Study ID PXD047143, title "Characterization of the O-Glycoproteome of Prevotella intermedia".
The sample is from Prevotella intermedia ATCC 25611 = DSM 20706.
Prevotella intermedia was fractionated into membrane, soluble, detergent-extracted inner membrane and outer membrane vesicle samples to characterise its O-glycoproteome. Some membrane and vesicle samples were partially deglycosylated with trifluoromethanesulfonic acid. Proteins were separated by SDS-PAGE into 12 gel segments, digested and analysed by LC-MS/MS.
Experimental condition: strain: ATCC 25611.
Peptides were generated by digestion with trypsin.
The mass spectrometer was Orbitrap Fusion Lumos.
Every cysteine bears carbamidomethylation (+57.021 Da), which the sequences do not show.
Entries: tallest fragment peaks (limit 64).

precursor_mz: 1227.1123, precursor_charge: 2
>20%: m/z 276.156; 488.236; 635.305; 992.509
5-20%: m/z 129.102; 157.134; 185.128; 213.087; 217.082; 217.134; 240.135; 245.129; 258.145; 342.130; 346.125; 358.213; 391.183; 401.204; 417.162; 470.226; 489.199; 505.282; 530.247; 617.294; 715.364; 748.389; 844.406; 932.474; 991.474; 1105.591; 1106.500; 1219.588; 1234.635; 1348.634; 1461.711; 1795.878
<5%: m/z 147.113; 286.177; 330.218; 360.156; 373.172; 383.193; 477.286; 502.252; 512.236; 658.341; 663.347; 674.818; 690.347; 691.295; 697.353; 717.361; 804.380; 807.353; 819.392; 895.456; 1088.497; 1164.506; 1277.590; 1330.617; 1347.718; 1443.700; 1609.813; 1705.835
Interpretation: AITDEKGEFDIELPFIFPDEK
Probability: 50%
Alternative assignments: ALTDEKGEFDIELPFIFPDEK [50%]
The I/L forms fit the peaks equally well.
Peak annotations for the first candidate:
* 129.102 = y1-H2O+
* 147.113 = y1+
* 157.134 = a2+
* 185.128 = b2+
* 213.087 = int(PD)
* 217.082 = int(TD)
* 217.134 = int(PF-CO)
* 245.129 = int(PF)
* 258.145 = y2-H2O+
* 276.156 = y2+
* 286.177 = b3+
* 342.130 = int(PDE)
* 346.125 = int(TDE)
* 358.213 = int(LPF)
* 360.156 = int(FPD)
* 373.172 = y3-H2O+
* 383.193 = b4-H2O+
* 391.183 = y3+
* 401.204 = b4+
* 470.226 = y4-H2O+
* 488.236 = y4+
* 489.199 = int(FPDE)
* 502.252 = a5+
* 505.282 = int(PFIF)
* 512.236 = b5-H2O+
* 530.247 = b5+
* 617.294 = y5-H2O+
* 635.305 = y5+
* 658.341 = b6+
* 674.818 = b12++
* 697.353 = b7-H2O+
* 715.364 = b7+
* 717.361 = int(PFIFPD)
* 748.389 = y6+
* 844.406 = b8+
* 895.456 = y7+
* 991.474 = b9+
* 992.509 = y8+
* 1088.497 = b10-H2O+
* 1105.591 = y9+
* 1106.500 = b10+
* 1219.588 = b11+
* 1234.635 = y10+
* 1330.617 = b12-H2O+
* 1347.718 = y11+
* 1348.634 = b12+
* 1443.700 = b13-H2O+
* 1461.711 = b13+
* 1609.813 = y13+
* 1705.835 = b15+
* 1795.878 = y15+